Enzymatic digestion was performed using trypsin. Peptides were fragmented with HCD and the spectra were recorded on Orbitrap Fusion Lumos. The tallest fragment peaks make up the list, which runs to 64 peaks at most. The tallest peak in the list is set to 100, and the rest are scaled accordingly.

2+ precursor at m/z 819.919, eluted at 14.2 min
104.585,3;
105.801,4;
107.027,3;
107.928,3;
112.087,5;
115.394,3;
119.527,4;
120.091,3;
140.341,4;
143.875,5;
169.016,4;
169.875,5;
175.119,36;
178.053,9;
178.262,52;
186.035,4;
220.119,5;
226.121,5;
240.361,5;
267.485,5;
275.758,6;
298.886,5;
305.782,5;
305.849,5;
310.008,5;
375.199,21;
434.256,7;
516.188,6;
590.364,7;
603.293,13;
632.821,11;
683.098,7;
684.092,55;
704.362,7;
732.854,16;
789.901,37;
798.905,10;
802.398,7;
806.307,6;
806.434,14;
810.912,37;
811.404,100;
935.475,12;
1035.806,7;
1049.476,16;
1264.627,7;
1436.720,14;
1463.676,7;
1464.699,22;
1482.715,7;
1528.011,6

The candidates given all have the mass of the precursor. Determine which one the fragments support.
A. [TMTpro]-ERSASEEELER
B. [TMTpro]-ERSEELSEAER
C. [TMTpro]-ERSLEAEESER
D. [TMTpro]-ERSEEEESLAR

B: [TMTpro]-ERSEELSEAER. Matches (b and y ions) = 7 for A, 13 for B, 7 for C and 10 for D.

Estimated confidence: 99%
Fragment ions: {"112.087": "R-NH3 immonium", "175.119": "y1", "375.199": "y3", "434.256": "b1", "590.364": "b2", "603.293": "y10++", "632.821": "b8++", "704.362": "y6", "732.854": "b10++", "806.434": "b4", "810.912": "prec-H2O++", "811.404": "prec-NH3++", "935.475": "b5", "1049.476": "y9", "1264.627": "b8", "1436.720": "a10", "1464.699": "b10"}